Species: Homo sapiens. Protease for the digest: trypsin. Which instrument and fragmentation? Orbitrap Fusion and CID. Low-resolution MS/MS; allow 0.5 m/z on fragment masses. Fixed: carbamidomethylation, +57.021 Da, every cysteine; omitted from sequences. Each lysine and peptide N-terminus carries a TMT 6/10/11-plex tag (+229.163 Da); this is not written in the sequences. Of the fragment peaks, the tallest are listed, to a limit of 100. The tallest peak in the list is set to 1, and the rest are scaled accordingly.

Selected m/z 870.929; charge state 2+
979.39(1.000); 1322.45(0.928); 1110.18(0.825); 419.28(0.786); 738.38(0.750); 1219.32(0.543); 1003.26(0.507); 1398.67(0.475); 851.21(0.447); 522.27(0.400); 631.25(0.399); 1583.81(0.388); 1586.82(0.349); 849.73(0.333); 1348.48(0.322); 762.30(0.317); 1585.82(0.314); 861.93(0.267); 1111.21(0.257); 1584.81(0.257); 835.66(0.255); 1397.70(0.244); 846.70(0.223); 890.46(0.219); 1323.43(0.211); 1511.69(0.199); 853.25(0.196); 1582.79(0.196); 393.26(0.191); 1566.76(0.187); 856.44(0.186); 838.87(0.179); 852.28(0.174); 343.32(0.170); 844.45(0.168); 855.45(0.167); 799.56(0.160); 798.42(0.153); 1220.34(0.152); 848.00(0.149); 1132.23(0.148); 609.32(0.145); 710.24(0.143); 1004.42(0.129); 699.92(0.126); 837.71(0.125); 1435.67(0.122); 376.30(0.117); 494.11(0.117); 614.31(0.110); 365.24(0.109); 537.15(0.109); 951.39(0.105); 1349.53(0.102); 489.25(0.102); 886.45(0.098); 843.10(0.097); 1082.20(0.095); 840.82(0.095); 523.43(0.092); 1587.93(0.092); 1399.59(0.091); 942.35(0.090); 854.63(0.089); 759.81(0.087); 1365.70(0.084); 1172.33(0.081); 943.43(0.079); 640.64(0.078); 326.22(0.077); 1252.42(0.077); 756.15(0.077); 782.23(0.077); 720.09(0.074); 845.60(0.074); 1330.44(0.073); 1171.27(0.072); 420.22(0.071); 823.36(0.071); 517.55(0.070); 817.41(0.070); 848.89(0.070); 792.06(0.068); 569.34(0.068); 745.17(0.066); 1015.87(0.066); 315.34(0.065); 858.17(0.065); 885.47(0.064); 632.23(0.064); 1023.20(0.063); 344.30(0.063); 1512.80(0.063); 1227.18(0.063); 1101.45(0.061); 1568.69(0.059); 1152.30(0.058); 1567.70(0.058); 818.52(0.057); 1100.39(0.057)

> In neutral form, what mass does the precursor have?
With 1.00728 as the proton mass, (m/z − 1.00728) × 2 = 1739.843 Da.

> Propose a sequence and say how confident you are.
1) YESELQMPDIMR, probability 99%

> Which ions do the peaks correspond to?
  419.28 y(3)
  631.25 y(5)
  762.30 y(6)
  890.46 y(7)
  1003.26 y(8)
  1132.23 y(9)
  1219.32 y(10)
  1348.48 y(11)
  393.26 b(1)
  522.27 b(2)
  609.32 b(3)
  738.38 b(4)
  851.21 b(5)
  979.39 b(6)
  1322.45 b(9)
  1435.67 b(10)
  1566.76 b(11)
  745.17 y(6)-NH3
  1330.44 y(11)-H2O
  720.09 b(4)-H2O
  365.24 a(1)
  494.11 a(2)
  710.24 a(4)
  823.36 a(5)
  861.93 parent-H2O++
  420.22 y(3) isotope
  523.43 b(2) isotope
  632.23 y(5) isotope
  852.28 b(5) isotope
  1004.42 y(8) isotope
  1220.34 y(10) isotope
  1323.43 b(9) isotope
  1349.53 y(11) isotope
  1567.70 b(11) isotope

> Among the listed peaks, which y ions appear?
y3, y5, y6, y7, y8, y9, y10 and y11.

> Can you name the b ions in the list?
b1, b2, b3, b4, b5, b6, b9, b10 and b11.